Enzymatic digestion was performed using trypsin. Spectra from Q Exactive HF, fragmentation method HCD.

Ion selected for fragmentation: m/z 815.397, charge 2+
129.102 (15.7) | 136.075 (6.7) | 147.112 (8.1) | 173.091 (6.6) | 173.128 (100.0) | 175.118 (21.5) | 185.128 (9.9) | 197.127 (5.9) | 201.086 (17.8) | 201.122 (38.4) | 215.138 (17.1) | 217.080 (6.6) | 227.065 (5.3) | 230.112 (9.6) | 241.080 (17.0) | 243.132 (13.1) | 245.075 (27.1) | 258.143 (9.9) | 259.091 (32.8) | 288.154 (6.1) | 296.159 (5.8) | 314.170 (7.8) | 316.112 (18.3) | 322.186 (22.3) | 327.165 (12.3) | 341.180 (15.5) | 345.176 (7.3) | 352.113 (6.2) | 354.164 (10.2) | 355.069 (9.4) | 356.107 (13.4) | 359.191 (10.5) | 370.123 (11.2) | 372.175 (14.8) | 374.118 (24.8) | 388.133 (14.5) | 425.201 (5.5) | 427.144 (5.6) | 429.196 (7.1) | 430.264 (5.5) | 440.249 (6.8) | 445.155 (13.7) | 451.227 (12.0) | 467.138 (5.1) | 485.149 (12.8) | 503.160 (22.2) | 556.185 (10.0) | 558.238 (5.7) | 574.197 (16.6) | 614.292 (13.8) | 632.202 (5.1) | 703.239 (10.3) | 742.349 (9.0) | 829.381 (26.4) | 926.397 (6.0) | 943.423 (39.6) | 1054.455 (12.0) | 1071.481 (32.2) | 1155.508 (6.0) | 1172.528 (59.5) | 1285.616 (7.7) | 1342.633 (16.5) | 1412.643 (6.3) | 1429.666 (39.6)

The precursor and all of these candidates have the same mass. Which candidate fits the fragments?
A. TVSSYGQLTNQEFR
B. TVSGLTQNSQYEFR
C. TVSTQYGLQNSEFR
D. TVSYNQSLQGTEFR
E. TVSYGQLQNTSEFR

Answer: B, TVSGLTQNSQYEFR. Match counts for b and y ions: 7 for A, 15 for B, 7 for C, 7 for D and 7 for E.

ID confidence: 0.99
Interpreted peaks:
- a2, 173.128
- y9, 1172.528
- y12, 1429.666
- y7, 943.423
- b2, 201.122
- y8, 1071.481
- y6, 829.381
- y2, 322.186
- y1, 175.118
- LT internal, 215.138
- y11, 1342.633
- y4, 614.292
- b4-H2O, 327.165
- y8-NH3, 1054.455
- y3, 451.227
- SGLT internal, 359.191
- SGL internal, 258.143
- TQ internal, 230.112
- y5, 742.349
- y10, 1285.616
- b4, 345.176
- b5-H2O, 440.249
- immonium Y, 136.075
- y12-NH3, 1412.643
- b3, 288.154
- y7-NH3, 926.397
- y9-NH3, 1155.508
- LT-H2O internal, 197.127